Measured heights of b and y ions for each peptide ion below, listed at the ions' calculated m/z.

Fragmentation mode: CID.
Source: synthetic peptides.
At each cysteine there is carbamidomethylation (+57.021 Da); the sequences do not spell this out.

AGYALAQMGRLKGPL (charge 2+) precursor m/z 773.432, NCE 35
[229.1547]=77 "y2"; [286.1761]=197 "y3"; [292.1292]=117 "b3"; [363.1663]=180 "b4"; [414.2711]=203 "y4"; [436.2628]=12 "y8^2"
[476.2504]=189 "b5"; [500.2920]=40 "y9^2"; [510.2582]=116 "b10^2"; [527.3552]=161 "y5"; [535.8106]=115 "y10^2"; [547.2875]=205 "b6"
[566.8002]=25 "b11^2"; [592.3526]=199 "y11^2"; [627.8712]=161 "y12^2"; [630.8477]=124 "b12^2"; [659.3585]=581 "b13^2"; [675.3461]=133 "b7"
[683.4563]=167 "y6"; [707.8848]=353 "b14^2"; [709.4028]=214 "y13^2"; [737.9136]=119 "y14^2"; [740.4777]=818 "y7"; [806.3865]=163 "b8"
[863.4080]=126 "b9"; [871.5182]=609 "y8"; [999.5768]=634 "y9"; [1019.5091]=480 "b10"; [1070.6139]=763 "y10"; [1132.5931]=865 "b11"
[1183.6980]=182 "y11"; [1254.7351]=38 "y12"; [1260.6881]=999 "b12"; [1317.7096]=281 "b13"; [1417.7985]=2 "y13"

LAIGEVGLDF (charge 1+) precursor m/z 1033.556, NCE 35
[298.2125]=7 "b3"; [355.2340]=37 "b4"; [394.1973]=8 "y3"; [451.2187]=22 "y4"; [484.2766]=73 "b5"; [550.2871]=212 "y5"
[583.3450]=339 "b6"; [640.3665]=429 "b7"; [679.3297]=27 "y6"; [736.3512]=188 "y7"; [753.4505]=619 "b8"; [849.4352]=348 "y8"
[868.4775]=999 "b9"; [920.4724]=11 "y9"

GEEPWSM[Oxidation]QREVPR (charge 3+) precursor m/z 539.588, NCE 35
[175.1190]=1 "y1"; [187.0713]=97 "b2"; [272.1717]=17 "y2"; [316.1139]=74 "b3"; [328.6956]=6 "y5^2"; [371.2401]=3 "y3"
[392.7249]=30 "y6^2"; [413.1667]=7 "b4"; [466.2426]=48 "y7^2"; [500.2827]=7 "y4"; [509.7585]=85 "y8^2"; [559.2402]=4 "b9^2"
[599.2460]=14 "b5"; [602.7982]=44 "y9^2"; [651.3246]=999 "y10^2"; [673.2957]=10 "b11^2"; [686.2780]=9 "b6"; [715.8459]=204 "y11^2"
[780.3672]=14 "y12^2"; [784.4424]=1 "y6"; [833.3134]=4 "b7"; [931.4778]=4 "y7"; [961.3720]=2 "b8"

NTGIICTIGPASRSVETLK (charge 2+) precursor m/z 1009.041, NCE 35
[361.2445]=70 "y3"; [386.2034]=81 "b4"; [490.2871]=49 "y4"; [499.2875]=53 "b5"; [572.8196]=41 "y11^2"; [589.3555]=30 "y5"
[629.3617]=20 "y12^2"; [659.3181]=25 "b6"; [671.3508]=18 "b13^2"; [676.3876]=52 "y6"; [679.8856]=27 "y13^2"; [714.8668]=10 "b14^2"
[760.3658]=163 "b7"; [764.4011]=39 "b15^2"; [816.4429]=240 "y15^2"; [828.9223]=95 "b16^2"; [832.4887]=58 "y7"; [873.4499]=114 "b8"
[879.4462]=56 "b17^2"; [901.4957]=243 "y17^2"; [919.5208]=175 "y8"; [930.4713]=80 "b9"; [935.9882]=28 "b18^2"; [952.0195]=173 "y18^2"
[990.5579]=322 "y9"; [1087.6106]=440 "y10"; [1098.5612]=11 "b11"; [1144.6321]=999 "y11"; [1185.5933]=13 "b12"; [1257.7162]=245 "y12"
[1341.6943]=72 "b13"; [1358.7638]=293 "y13"; [1428.7263]=55 "b14"; [1518.7944]=361 "y14"; [1527.7948]=141 "b15"; [1631.8785]=222 "y15"
[1656.8374]=201 "b16"; [1744.9625]=17 "y16"; [1757.8850]=72 "b17"; [1801.9840]=20 "y17"; [1870.9691]=57 "b18"

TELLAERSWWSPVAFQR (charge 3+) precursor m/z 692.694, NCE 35
[231.0975]=148 "b2"; [261.1452]=4 "y4^2"; [303.1775]=33 "y2"; [310.6794]=14 "y5^2"; [344.1816]=143 "b3"; [359.2057]=468 "y6^2"
[402.7218]=182 "y7^2"; [407.2269]=24 "b7^2"; [450.2459]=195 "y3"; [457.2657]=104 "b4"; [495.7614]=190 "y8^2"; [521.2831]=309 "y4"
[528.3028]=59 "b5"; [543.7825]=203 "b9^2"; [588.8011]=84 "y9^2"; [620.3515]=144 "y5"; [632.3171]=48 "y10^2"; [636.8222]=302 "b10^2"
[657.3454]=135 "b6"; [680.3383]=828 "b11^2"; [710.3677]=26 "y11^2"; [717.4042]=999 "y6"; [728.8646]=54 "b12^2"; [774.8890]=192 "y12^2"
[778.3988]=243 "b13^2"; [804.4363]=554 "y7"; [810.4075]=553 "y13^2"; [813.4465]=96 "b7"; [813.9174]=96 "b14^2"; [866.9495]=421 "y14^2"
[887.4516]=76 "b15^2"; [900.4785]=108 "b8"; [988.0129]=21 "y16^2"; [990.5156]=259 "y8"; [1086.5579]=218 "b9"; [1176.5948]=9 "y9"
[1263.6270]=4 "y10"; [1272.6372]=115 "b10"; [1359.6692]=162 "b11"

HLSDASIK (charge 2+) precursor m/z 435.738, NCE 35
[147.1128]=69 "y1"; [227.1082]=1 "b4^2"; [251.1503]=595 "b2"; [260.1969]=33 "y2"; [267.1501]=1 "y5^2"; [338.1823]=15 "b3"
[347.2289]=16 "y3"; [362.6848]=2 "b7^2"; [367.2082]=6 "y7^2"; [418.2660]=543 "y4"; [453.2092]=382 "b4"; [524.2463]=27 "b5"
[533.2930]=38 "y5"; [611.2784]=104 "b6"; [620.3250]=999 "y6"; [724.3624]=133 "b7"; [733.4091]=363 "y7"

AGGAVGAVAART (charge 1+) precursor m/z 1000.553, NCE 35
[347.2037]=25 "y3"; [356.1928]=55 "b5"; [413.2143]=37 "b6"; [418.2408]=31 "y4"; [484.2514]=230 "b7"; [517.3093]=36 "y5"
[583.3198]=173 "b8"; [588.3464]=38 "y6"; [645.3679]=86 "y7"; [654.3569]=149 "b9"; [725.3940]=101 "b10"; [744.4363]=61 "y8"
[815.4734]=52 "y9"; [872.4948]=165 "y10"; [881.4952]=999 "b11"; [929.5163]=27 "y11"

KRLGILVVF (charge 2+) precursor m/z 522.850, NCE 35
[166.0863]=167 "y1"; [228.1581]=7 "b4^2"; [265.1547]=267 "y2"; [285.2033]=37 "b2"; [341.2421]=28 "b6^2"; [364.2231]=47 "y3"
[390.7763]=542 "b7^2"; [398.2874]=17 "b3"; [440.3105]=999 "b8^2"; [455.3089]=15 "b4"; [477.3072]=48 "y4"; [568.3929]=70 "b5"
[647.4127]=15 "y6"; [681.4770]=121 "b6"; [760.4968]=11 "y7"; [780.5454]=689 "b7"; [879.6138]=230 "b8"; [916.5978]=22 "y8"

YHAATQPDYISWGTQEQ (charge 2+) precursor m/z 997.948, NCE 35
[301.1295]=27 "b2"; [372.1666]=32 "b3"; [404.1776]=31 "y3"; [443.2037]=29 "b4"; [505.2253]=24 "y4"; [524.2302]=7 "b9^2"
[544.2514]=125 "b5"; [562.2467]=154 "y5"; [624.2882]=8 "b11^2"; [672.3100]=508 "b6"; [717.3279]=8 "b12^2"; [745.8386]=16 "b13^2"
[748.3260]=302 "y6"; [769.3628]=15 "b7"; [796.3624]=113 "b14^2"; [835.3581]=665 "y7"; [860.3917]=132 "b15^2"; [884.3897]=135 "b8"
[916.4159]=306 "y16^2"; [924.9130]=563 "b16^2"; [948.4421]=199 "y8"; [1047.4530]=244 "b9"; [1111.5055]=80 "y9"; [1160.5371]=999 "b10"
[1226.5323]=13 "y10"; [1247.5691]=280 "b11"; [1323.5852]=542 "y11"; [1433.6484]=404 "b12"; [1451.6438]=50 "y12"; [1490.6699]=55 "b13"
[1552.6914]=30 "y13"; [1591.7175]=65 "b14"; [1623.7285]=13 "y14"; [1694.7656]=12 "y15"; [1719.7761]=88 "b15"; [1848.8187]=21 "b16"

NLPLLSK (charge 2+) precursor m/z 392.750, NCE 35
[147.1128]=3 "y1"; [228.1343]=367 "b2"; [234.1448]=6 "y2"; [279.1865]=8 "y5^2"; [325.1870]=3 "b3"; [335.7285]=9 "y6^2"
[347.2289]=2 "y3"; [438.2711]=1 "b4"; [460.3130]=3 "y4"; [551.3552]=4 "b5"; [557.3657]=999 "y5"; [638.3872]=2 "b6"
[670.4498]=4 "y6"

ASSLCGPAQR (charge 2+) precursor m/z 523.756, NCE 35
[159.0764]=14 "b2"; [175.1190]=88 "y1"; [246.1084]=61 "b3"; [264.6481]=2 "y5^2"; [303.1775]=68 "y2"; [344.6634]=211 "y6^2"
[359.1925]=119 "b4"; [374.2146]=35 "y3"; [401.2054]=136 "y7^2"; [444.7214]=531 "y8^2"; [471.2674]=345 "y4"; [488.2375]=102 "y9^2"
[519.2231]=4 "b5"; [528.2889]=108 "y5"; [576.2446]=64 "b6"; [673.2974]=12 "b7"; [688.3195]=999 "y6"; [744.3345]=31 "b8"
[801.4036]=137 "y7"; [872.3931]=95 "b9"; [888.4356]=99 "y8"; [975.4677]=1 "y9"